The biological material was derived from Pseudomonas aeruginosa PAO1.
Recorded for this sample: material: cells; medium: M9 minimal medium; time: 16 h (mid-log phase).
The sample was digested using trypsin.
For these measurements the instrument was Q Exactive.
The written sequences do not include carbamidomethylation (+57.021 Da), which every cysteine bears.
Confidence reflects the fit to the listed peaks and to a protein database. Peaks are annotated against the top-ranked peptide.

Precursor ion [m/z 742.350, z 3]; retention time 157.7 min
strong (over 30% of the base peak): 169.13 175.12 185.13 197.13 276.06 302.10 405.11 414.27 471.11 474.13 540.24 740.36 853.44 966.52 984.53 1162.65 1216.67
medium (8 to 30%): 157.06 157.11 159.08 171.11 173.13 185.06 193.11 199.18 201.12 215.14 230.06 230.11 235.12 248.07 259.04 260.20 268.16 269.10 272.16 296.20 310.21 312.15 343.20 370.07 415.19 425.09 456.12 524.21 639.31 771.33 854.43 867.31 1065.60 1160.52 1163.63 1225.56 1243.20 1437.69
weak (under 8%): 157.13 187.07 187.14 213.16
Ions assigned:
ion	m/z
y2 +IK	260.20
y4 +PG	414.27
y9	984.53
b2 +CD	276.06
b3 +E	405.11
y9-18	966.52
b4-18	474.13
b7-18	771.33
a2	248.07
int. PGI	268.16
int. SIA	272.16
int. ALAS	343.20
Likeliest peptide: CDESIALASMYTANHFPGIK
ID confidence: 0.90
Mods: only the fixed ones | Molecular formula: C97H149N25O31S2 | Share of listed intensity explained: 29% | Bond coverage: 5 of 19 | Protein's organism: Pseudomonas aeruginosa | Precursor neutral mass: 2224.028 Da | Order not fixed by the main ion series: C1-D2, S4-Y11, T12-F16, P17-G18, I19-K20